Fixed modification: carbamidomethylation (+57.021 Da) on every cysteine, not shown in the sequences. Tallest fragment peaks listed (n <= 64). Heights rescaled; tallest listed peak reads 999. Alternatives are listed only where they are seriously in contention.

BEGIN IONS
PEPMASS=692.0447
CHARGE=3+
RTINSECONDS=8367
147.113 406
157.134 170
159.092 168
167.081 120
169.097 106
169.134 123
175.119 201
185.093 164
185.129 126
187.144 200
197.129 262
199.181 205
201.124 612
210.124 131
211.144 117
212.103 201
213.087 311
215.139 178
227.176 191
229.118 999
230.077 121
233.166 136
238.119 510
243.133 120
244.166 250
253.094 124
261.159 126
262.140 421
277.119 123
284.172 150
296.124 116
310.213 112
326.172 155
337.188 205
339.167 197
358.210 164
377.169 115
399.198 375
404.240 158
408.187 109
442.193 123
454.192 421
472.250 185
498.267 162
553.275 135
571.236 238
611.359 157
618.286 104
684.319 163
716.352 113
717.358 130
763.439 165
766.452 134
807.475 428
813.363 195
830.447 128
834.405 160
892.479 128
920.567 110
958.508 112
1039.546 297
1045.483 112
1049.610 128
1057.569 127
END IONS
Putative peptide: VEIPSEQEIELPVIVHDK (confidence 0.99)
Chemical formula: C93H152N22O31
Error: +6.2 ppm
Explained intensity: 33%
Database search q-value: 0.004
Protein match: GHMP kinase C-terminal domain-containing protein (mvk-1, A0A8S4QB65)
Position in protein: 60-77
Species: Caenorhabditis elegans
Observed mass: 2073.112 Da
Stretches of unproven order: V1-E2, I3-I9, E10-L11, P12-I14
Fragment matches: [(229.118, "b2"), (201.124, "a2"), (807.475, "y7"), (262.140, "y2"), (147.113, "y1"), (399.198, "y3"), (571.236, "int PSEQE"), (684.319, "int PSEQEI"), (498.267, "y4"), (404.240, "y7++"), (1049.610, "y9"), (442.193, "int PSEQ"), (310.213, "int LPV")]

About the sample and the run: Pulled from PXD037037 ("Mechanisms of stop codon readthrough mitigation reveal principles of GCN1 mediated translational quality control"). The study covers Caenorhabditis elegans and Homo sapiens. The protease used was trypsin. Instrument used: Q Exactive HF. Fragmentation used: HCD.